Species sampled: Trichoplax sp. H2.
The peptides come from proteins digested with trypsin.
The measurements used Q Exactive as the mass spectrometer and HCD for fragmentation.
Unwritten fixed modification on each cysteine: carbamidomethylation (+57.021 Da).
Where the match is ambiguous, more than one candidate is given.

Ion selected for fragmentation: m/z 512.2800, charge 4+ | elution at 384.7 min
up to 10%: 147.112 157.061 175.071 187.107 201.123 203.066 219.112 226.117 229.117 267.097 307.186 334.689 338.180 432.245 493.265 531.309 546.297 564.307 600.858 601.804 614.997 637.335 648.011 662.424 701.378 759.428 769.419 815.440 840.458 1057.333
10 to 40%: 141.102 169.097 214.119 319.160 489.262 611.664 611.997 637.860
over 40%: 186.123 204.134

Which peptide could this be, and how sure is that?
1. NVSDIDKALLHATHVIDGK, firm, 99%

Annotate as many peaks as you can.
186.123 (a2); 204.134 (y2); 611.997 (y17^3+ M+1); 319.160 (y3); 489.262 (y9^2+); 611.664 (y17^3+); 637.860 (y12^2+); 214.119 (b2); 769.419 (y7); 432.245 (y4); 203.066 (SD internal); 531.309 (y5); 201.123 (DI-28 internal); 229.117 (DI internal); 147.112 (y1); 759.428 (y14^2+); 840.458 (y8); 187.107 (y2-17); 175.071 (SD-28 internal); 334.689 (y6^2+); 614.997 (b17^3+); 338.180 (THV internal)

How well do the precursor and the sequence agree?
With a calculated m/z of 512.2799, the error comes to +0.2 ppm.

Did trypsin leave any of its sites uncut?
Cleavage did not occur after K7; the total is 1.